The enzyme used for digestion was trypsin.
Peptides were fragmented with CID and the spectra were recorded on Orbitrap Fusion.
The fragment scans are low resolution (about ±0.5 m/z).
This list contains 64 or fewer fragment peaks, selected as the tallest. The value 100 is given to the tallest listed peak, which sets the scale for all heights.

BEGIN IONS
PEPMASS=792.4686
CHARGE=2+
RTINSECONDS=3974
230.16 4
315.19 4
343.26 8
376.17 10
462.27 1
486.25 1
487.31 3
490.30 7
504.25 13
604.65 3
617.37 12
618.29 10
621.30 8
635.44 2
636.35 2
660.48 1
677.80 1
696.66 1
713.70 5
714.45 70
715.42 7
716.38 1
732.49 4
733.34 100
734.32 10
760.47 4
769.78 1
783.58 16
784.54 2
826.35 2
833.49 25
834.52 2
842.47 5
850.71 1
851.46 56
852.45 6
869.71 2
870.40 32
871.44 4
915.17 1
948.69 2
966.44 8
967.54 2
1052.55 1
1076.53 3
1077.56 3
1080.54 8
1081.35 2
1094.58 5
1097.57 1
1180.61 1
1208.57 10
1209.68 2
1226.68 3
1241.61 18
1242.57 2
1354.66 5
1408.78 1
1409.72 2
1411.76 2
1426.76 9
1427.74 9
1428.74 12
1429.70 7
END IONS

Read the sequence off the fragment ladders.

Precursor neutral mass is 1582.923 Da (m/z 792.4686, charge state 2+).

y-ion ladder, read starting at the C-terminus, from H2O plus a proton (19.018):
y1 376.17: +357.15 = K(+229.16)
y2 504.25: +128.08 = Q
y3 617.37: +113.12 = L/I
y4 714.45: +97.08 = P
y5 851.46: +137.01 = H
y6 966.44: +114.98 = D
y7 1094.58: +128.14 = Q
y8 1241.61: +147.03 = F
Whole peptide (MH+) minus the last y ion: 342.32 = L/I with the terminal +229.16

From the N-terminus, the b series, with one proton (1.007) as its origin:
b1 343.26: +342.25 = L/I with the terminal +229.16
b2 490.30: +147.04 = F
b3 618.29: +127.99 = Q
b4 733.34: +115.05 = D
b5 870.40: +137.06 = H
b7 1080.54: +210.14 = a gap that may be L/I + P (this step gives no order)
b8 1208.57: +128.03 = Q
From the last b ion to the whole peptide (MH+ - H2O): 357.35 = K(+229.16)

Assigned peptide [TMT6plex]-IFQDHPLQK[TMT6plex], theoretical mass 1582.924 Da. Caveat: nothing in these steps tells L from I.

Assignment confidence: 99%
Ions assigned: 376.17 y1+, 504.25 y2+, 617.37 y3+, 714.45 y4+, 851.46 y5+, 966.44 y6+, 1094.58 y7+, 1241.61 y8+, 621.30 y8++, 343.26 b1+, 490.30 b2+, 618.29 b3+, 733.34 b4+, 870.40 b5+, 1080.54 b7+, 1208.57 b8+, 487.31 y2-NH3+, 833.49 y5-H2O+, 1076.53 y7-H2O+, 1077.56 y7-NH3+, 315.19 a1+, 462.27 a2+, 842.47 a5+, 783.58 precursor-H2O++, 734.32 b4+ isotope, 871.44 b5+ isotope, 1081.35 b7+ isotope, 1209.68 b8+ isotope, 1242.57 y8+ isotope